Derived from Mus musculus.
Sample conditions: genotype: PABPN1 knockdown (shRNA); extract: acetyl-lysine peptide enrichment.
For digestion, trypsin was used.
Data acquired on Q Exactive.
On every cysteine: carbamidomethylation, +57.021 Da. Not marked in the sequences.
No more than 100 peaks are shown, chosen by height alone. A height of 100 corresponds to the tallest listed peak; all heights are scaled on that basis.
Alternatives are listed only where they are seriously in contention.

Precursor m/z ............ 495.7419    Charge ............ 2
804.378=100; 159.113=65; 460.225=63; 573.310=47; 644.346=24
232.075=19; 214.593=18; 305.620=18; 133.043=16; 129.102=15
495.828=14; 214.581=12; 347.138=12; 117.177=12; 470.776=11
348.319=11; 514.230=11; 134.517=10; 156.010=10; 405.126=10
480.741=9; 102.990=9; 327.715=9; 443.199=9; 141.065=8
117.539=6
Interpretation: SVCALGNNR 99%
Formula: C38H67N15O14S | Calculated mass: 989.4713 Da | Explained intensity: 65% | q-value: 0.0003 | Source protein: Ryanodine receptor 1 (Ryr1, E9PZQ0) | Species: Mus musculus | Observed mass: 989.469 Da | Stretches of unproven order: S1-V2, G6-R9
Peak labels: 133.043 immonium C(cam), 159.113 a(2), 232.075 internal CA, 347.138 b(3), 443.199 y(4)-NH3, 460.225 y(4), 573.310 y(5), 644.346 y(6), 804.378 y(7)